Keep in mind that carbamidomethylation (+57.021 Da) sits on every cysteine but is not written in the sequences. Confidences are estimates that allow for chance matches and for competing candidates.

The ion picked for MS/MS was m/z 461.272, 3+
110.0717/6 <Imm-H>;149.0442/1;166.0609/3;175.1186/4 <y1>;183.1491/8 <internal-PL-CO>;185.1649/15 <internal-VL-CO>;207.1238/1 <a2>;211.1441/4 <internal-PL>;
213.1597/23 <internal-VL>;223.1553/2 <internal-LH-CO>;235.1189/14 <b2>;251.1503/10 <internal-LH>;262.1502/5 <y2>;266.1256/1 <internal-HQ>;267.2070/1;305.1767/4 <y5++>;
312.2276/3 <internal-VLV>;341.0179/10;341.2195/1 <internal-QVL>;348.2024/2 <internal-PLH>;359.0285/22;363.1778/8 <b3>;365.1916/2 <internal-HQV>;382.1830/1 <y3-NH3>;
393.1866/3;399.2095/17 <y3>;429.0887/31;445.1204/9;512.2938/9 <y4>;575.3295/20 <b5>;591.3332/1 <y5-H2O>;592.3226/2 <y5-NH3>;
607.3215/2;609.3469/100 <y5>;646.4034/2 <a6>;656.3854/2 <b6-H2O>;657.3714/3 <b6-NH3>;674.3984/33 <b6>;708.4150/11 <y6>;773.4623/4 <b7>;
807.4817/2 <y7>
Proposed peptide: PHQVLVVPLHSR
Probability: 99%
Molecular formula: C63H104N20O15
Calculated monoisotopic mass: 1380.7990 Da
Backbone bonds with an ion: 9 of 11
Source protein: Pre-rRNA-processing protein TSR1 homolog (TSR1, Q2NL82)
Location: 82-93
Neutral mass: 1380.794 Da
Residues whose order the peaks leave open: P1-H2, V4-L5

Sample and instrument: The origin of the sample is Homo sapiens. Peptides were fragmented with HCD.